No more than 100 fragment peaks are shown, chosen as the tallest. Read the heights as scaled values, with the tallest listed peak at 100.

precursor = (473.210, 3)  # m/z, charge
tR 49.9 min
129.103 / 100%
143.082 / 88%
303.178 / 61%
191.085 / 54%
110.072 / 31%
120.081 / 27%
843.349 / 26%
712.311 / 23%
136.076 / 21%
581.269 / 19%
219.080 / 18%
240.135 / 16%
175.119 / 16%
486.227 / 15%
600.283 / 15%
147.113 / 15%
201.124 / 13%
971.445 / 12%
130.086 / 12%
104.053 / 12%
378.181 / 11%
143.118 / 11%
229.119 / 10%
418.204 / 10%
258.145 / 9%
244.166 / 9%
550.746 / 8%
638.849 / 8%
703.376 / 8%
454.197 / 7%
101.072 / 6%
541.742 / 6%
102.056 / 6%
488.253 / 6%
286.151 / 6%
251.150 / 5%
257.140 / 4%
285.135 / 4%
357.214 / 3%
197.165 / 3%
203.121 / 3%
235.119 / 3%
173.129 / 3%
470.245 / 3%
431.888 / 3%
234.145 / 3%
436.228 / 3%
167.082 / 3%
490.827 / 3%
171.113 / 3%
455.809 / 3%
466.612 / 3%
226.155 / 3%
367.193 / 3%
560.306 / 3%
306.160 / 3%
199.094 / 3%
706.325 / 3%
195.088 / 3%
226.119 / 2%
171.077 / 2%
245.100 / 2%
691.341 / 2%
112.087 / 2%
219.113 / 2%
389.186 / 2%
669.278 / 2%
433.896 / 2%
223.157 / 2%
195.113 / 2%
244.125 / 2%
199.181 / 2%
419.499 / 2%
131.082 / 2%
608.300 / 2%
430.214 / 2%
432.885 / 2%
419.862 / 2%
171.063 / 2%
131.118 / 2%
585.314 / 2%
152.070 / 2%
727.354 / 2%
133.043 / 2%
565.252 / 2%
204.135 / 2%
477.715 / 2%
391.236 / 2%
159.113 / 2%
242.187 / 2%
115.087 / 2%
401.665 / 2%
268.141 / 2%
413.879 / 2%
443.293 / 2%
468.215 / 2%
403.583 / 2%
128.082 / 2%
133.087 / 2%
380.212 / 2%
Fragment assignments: y1 +R at 175.119, y2 +Q at 303.178, y3 +D at 418.204, y4 +Y at 581.269, y5 +M at 712.311, y6 +M at 843.349, y7 +K at 971.445, y7^2 at 486.227, y8^2 +E at 550.746, y9^2 +V at 600.283, b2 +SM at 219.080, b6 at 706.325, y2-17 at 286.151, y7-17^2 at 477.715, y8-18^2 at 541.742, a2 at 191.085, internal VEK at 357.214, internal EKM at 389.186, internal MVEK at 488.253, Q immonium at 101.072, E immonium at 102.056, M immonium at 104.053, R-17 immonium at 112.087, Y immonium at 136.076
Likeliest peptide: SMVEKMMYDQR, strong
Modified residues: none | Molecular formula: C58H96N16O19S3 | Theoretical neutral mass: 1416.6200 Da | Cleavages seen: 9 of 10 | Protein: Nuclear migration protein nudC (NUDC, Q9Y266) | Residues: 285-295 | Species: Homo sapiens | Precursor neutral mass: 1416.608 Da

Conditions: Source species: Homo sapiens. Experimental condition: strain: K562; material: cytoplasmic fraction; extract: total protein; method: nanoLC-MS/MS Q Exactive Plus, data-dependent. Digested with trypsin. MS2 fragmentation method: HCD.